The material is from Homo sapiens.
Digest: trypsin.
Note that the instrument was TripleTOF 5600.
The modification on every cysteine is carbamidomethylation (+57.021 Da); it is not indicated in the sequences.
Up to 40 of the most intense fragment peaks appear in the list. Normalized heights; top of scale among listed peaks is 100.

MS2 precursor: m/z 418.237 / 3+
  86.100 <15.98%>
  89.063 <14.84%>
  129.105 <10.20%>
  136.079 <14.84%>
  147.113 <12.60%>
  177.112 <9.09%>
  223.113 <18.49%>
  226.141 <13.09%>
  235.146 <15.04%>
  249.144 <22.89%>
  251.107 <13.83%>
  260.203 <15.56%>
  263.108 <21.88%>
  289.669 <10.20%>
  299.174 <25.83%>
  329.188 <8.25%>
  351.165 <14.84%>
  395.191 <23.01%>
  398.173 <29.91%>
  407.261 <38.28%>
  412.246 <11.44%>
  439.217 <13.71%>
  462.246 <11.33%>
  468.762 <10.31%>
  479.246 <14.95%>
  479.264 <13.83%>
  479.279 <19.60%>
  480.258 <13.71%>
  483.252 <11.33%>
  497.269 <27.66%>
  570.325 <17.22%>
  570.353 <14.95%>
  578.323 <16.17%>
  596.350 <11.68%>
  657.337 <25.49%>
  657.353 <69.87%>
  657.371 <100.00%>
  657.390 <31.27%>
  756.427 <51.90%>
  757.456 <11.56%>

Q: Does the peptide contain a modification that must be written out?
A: Nope.

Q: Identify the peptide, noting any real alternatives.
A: IGQPTVSYFLK - 0.99

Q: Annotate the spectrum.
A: 657.35 = y5+; 756.43 = y6+; 407.26 = y3+; 497.27 = b5+; 299.17 = b3+; 570.33 = y4+; 578.32 = b6-H2O+; 479.26 = b5-H2O+; 147.11 = y1+; 596.35 = b6+; 468.76 = y8-H2O++; 329.19 = y5++

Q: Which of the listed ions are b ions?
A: b3, b5 and b6.

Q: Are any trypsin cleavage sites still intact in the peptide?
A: It has none.